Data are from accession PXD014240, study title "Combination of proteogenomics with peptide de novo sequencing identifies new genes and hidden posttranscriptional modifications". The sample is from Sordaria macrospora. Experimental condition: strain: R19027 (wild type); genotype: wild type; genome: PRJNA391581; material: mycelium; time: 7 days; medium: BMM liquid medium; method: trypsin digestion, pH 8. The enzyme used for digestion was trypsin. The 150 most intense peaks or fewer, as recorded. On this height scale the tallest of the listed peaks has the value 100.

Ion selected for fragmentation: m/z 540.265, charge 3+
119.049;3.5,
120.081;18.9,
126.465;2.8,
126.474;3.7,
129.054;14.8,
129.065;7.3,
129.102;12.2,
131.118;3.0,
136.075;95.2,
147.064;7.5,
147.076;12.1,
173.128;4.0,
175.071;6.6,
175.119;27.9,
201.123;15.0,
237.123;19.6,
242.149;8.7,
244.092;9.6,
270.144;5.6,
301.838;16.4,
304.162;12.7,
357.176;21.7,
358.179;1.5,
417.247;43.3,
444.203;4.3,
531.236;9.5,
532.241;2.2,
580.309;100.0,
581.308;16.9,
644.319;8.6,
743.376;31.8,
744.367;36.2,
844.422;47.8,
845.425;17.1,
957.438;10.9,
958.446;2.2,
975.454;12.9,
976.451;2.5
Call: SSLQDIMTYYLER, secure, 99%
Modifications: none
Monoisotopic mass: 1617.7709 Da
Explained intensity: 78%
Bond coverage: 9 of 12
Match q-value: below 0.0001
Protein match: Uncharacterized protein (SMACR_01474, A0A8S8ZUC3)
Residues: 743-755
Protein's organism: Sordaria macrospora
Peaks accounted for: immonium Y 136.08, a(2) 147.08, SL-CO internal 173.13, b(2) 175.07, y(1) 175.12, SL internal 201.12, LQ internal 242.15, QD internal 244.09, b(3)-H2O 270.14, y(2) 304.16, LQD internal 357.18, LQD internal+i 358.18, y(3) 417.25, b(5) 531.24, b(5)+i 532.24, y(4) 580.31, y(4)+i 581.31, b(6) 644.32, y(5) 743.38, y(6) 844.42, y(6)+i 845.43, y(7)-H2O 957.44, y(7)-H2O+i 958.45, y(7) 975.45, y(7)+i 976.45